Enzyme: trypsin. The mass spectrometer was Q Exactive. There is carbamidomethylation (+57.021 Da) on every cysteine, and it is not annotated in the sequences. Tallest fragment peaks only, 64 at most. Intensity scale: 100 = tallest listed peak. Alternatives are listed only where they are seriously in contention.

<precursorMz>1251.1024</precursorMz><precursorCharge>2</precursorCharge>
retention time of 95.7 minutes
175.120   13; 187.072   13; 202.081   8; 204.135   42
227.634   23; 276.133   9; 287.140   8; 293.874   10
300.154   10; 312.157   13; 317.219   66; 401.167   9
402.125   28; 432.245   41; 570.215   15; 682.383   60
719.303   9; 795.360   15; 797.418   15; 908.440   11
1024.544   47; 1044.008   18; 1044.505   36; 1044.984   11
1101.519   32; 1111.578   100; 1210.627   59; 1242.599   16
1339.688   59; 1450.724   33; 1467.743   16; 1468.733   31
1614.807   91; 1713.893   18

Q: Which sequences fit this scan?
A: DALDGDNSVFQEVSGGLDHLDLGK, probability 90%

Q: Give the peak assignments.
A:
ion	m/z
b2	187.072
internal NS	202.081
y2	204.135
internal FQ	276.133
b3	300.154
y3	317.219
internal LDGD	401.167
internal DGDN	402.125
y4	432.245
y6	682.383
y7	797.418
y10	1024.544
y20++	1044.008
y20++ isotope	1044.505
y21++	1101.519
y11	1111.578
parent-NH3++	1242.599
y13	1339.688
y14-NH3	1450.724
y14	1467.743
y15	1614.807
y16	1713.893

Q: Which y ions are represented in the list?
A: y2, y3, y4, y6, y7, y10, y11, y13, y14, y15, y16, y20 and y21.

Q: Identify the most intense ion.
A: Peak at m/z 1111.578, assigned y11: the last 11 residues (SGGLDHLDLGK), charge 1+.

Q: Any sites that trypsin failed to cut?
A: Zero missed sites.

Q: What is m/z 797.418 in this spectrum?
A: For m/z 797.418, the assignment is y7: the last 7 residues (DHLDLGK), charge 1+.